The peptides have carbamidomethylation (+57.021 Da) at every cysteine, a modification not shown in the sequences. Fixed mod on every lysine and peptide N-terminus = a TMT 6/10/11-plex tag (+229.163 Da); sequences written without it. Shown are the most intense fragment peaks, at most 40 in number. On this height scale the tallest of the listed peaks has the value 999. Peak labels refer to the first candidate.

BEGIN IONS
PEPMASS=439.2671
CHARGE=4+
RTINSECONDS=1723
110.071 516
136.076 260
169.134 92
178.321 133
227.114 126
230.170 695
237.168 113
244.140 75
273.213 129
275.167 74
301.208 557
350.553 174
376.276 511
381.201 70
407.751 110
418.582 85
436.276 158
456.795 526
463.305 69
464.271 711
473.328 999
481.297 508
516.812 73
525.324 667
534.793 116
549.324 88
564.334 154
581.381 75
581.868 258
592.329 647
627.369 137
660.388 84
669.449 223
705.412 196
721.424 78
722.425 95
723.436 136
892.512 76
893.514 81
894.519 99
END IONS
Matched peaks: 376.276 is y1 | 473.328 is y2 | 237.168 is y2++ | 669.449 is y4 | 456.795 is y6++ | 525.324 is y7++ | 350.553 is y7+++ | 581.868 is y8++ | 301.208 is b1 | 464.271 is b2 | 592.329 is b3 | 705.412 is b4 | 516.812 is y7-NH3++ | 534.793 is b7-NH3++ | 273.213 is a1 | 436.276 is a2 | 564.334 is a3 | 244.140 is int. SR | 381.201 is int. HSR | 110.071 is Imm-H | 136.076 is Imm-Y | 230.170 is tag ion
Interpretation: AYQLHSRPVPK, very strong, 99%
Modified residues: only the fixed ones; Chemical formula: C75[13C]8H134N20[15N]2O19; Mass error: -0.7 ppm; Matched intensity: 78%; Protein match: Kinesin-like protein KIF15 (KIF15, Q9NS87); Position in protein: 665-675; Organism: Homo sapiens; Precursor neutral mass: 1753.039 Da; Residues the ladder does not order: S6-R7, P8-V9

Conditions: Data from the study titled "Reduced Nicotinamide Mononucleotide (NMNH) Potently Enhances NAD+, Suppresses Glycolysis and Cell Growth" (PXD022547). The sample was obtained from Homo sapiens. The proteins underwent trypsin digestion. The fragmentation method was HCD, and the measurements were made on Orbitrap Fusion Lumos.